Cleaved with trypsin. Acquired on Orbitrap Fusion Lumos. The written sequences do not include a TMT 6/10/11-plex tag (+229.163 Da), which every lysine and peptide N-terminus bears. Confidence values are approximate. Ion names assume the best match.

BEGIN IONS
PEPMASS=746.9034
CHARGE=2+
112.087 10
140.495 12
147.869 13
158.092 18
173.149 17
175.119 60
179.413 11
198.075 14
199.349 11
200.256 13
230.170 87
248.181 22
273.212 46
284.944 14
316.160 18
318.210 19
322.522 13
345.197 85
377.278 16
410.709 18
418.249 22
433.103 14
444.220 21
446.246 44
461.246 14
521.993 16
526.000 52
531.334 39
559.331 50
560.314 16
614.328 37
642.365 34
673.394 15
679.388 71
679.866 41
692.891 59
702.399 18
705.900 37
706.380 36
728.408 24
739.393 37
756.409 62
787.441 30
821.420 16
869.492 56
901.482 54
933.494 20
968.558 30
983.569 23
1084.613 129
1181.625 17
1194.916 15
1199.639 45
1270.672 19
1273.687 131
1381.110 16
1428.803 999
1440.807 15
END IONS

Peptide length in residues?
Peptide length = 11 residues.

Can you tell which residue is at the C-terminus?
That is arginine (R).

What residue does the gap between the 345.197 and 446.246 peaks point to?
The difference is 101.049, which corresponds to threonine (T), residue mass 101.048.

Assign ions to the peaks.
- y10-CH4SO, 1084.613
- tag ion, 230.170
- b1, 345.197
- b5-CH4SO, 756.409
- y1, 175.119
- b6-CH4SO, 869.492
- b3, 559.331
- b9-H2O, 1199.639
- b2, 446.246
- a3, 531.334
- b4-CH4SO, 642.365
- y7, 787.441
- b7-CH4SO, 968.558
- y9-CH4SO, 983.569
- a2, 418.249
- y4-NH3, 444.220
- b6, 933.494
- y1-NH3, 158.092
- y3-NH3, 316.160
- y5, 560.314
- y6, 673.394
- y4, 461.246
- immonium R-NH3, 112.087

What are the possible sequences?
{"DTLM(+15.99)NLVQGTR": "almost certain"}

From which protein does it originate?
Annexin A10 (ANXA10, A0A8C0RZ82), residues 153 to 163.

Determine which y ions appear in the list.
y1, y4, y5, y6 and y7.

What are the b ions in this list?
b1, b2, b3 and b6.